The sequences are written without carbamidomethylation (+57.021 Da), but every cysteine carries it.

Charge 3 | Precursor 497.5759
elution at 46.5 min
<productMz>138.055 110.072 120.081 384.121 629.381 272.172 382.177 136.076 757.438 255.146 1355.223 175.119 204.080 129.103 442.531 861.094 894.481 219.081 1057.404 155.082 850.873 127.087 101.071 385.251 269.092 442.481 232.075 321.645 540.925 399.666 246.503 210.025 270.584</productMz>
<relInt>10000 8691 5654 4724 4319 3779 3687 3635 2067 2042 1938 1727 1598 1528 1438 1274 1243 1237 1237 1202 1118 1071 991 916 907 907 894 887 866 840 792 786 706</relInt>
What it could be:
- AM(+15.99)CAFHQMLLPR | 99%
Formula: C64H103N19O16S3 | Monoisotopic mass: 1489.6992 Da | Share of listed intensity explained: 47% | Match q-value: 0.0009 | Protein: Glutaconyl-CoA decarboxylase subunit alpha (HMPREF9195_01433, A0AA87TER5) | Protein positions: 563-574 | Neutral mass: 1489.706 Da | Order taken from the database: A1-M2, C3-H6, M8-L9
Peaks accounted for: y1 +R at 175.119; y2 +P at 272.172; y3 +L at 385.251; y5 +ML at 629.381; y6 +Q at 757.438; b2 +AM(+15.99) at 219.081; y2-NH3 at 255.146; b2-CH4SO at 155.082; CA-CO internal at 204.080; CA internal at 232.075; imm(Q) at 101.071; imm(H) at 110.072; imm(F) at 120.081

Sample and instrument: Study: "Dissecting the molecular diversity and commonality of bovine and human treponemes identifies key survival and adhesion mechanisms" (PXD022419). Sample conditions: material: cell pellet. Digestion protease: trypsin. Measured on Q Exactive.